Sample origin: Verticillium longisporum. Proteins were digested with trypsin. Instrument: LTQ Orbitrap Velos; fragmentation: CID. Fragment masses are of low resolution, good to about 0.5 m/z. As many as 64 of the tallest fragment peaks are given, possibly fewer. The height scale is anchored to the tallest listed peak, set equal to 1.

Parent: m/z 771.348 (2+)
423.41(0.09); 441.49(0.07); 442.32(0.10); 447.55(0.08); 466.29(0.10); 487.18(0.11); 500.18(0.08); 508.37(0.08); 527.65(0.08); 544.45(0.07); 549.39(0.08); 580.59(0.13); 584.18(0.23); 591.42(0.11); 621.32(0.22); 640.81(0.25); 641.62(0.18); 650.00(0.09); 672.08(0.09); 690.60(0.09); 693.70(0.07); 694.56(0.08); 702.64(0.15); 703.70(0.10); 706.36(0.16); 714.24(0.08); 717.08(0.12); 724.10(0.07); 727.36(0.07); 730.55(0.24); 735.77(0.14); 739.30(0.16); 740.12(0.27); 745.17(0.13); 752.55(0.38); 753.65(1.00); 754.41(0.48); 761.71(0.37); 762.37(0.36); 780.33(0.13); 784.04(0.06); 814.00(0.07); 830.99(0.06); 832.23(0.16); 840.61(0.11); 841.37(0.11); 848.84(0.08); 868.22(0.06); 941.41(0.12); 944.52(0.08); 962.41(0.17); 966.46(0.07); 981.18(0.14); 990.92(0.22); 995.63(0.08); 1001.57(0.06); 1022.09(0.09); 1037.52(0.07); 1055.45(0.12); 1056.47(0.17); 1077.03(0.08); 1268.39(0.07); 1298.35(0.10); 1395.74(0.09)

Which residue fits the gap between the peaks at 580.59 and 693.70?
The spacing comes out at 113.11. That corresponds to leucine or isoleucine (L/I), residue mass 113.08.

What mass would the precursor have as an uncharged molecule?
1540.681 Da; that is (m/z − 1.00728) times 2.

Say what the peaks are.
y4+: 466.29
y5+ +N: 580.59
y6+ +I: 693.70
y7+ +M[Oxidation]: 840.61
y8+ +T: 941.41
y9+ +N: 1055.45
y10++ +W: 621.32
y11++ +G: 650.00
b4+: 487.18
b8+: 962.41
b12+: 1395.74
y9-H2O+: 1037.52
b5-NH3+: 584.18
b8-H2O+: 944.52
p-H2O++: 762.37

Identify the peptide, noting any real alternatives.
GWGWNTM[Oxidation]INAM[Oxidation]TK
Conf.: near certain, 99%